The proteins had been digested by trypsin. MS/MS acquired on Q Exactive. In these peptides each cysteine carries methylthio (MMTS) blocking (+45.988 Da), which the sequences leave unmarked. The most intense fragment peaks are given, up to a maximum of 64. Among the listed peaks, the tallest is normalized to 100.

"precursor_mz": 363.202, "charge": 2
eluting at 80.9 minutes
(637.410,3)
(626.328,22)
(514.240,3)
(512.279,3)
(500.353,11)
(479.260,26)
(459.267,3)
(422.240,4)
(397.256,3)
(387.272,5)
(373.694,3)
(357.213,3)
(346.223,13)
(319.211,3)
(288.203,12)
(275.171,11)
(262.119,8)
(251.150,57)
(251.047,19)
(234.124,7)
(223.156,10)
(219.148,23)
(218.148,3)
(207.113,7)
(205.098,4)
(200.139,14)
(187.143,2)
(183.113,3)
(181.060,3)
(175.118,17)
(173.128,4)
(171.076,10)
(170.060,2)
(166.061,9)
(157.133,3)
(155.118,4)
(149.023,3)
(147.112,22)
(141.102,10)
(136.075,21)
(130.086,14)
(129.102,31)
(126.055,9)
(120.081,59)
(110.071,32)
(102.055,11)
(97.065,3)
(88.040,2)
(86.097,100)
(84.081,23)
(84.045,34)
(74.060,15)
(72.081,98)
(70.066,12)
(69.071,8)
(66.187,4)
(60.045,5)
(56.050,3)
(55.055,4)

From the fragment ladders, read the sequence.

A neutral mass of 724.389 Da follows from the precursor at m/z 363.202 with charge 2+.

y ions: C-terminus first, starting mass water plus a proton (19.018):
y1 147.112: +128.094 = K
y2 218.148: +71.036 = A
y3 275.171: +57.023 = G
y4 422.240: +147.069 = F
y5 479.260: +57.020 = G
y6 626.328: +147.068 = F
End of the y ladder to MH+: 99.07 = V

The matching sequence is VFGFGAK, which has a calculated mass of 724.391 Da.

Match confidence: almost certain
Peak assignments:
72.081 → immonium V
120.081 → immonium F
129.102 → y1-H2O
479.260 → y5
219.148 → a2
84.081 → immonium K-NH3
147.112 → y1
626.328 → y6
200.139 → y2-H2O
130.086 → y1-NH3
275.171 → y3
262.119 → internal GFG
422.240 → y4
218.148 → y2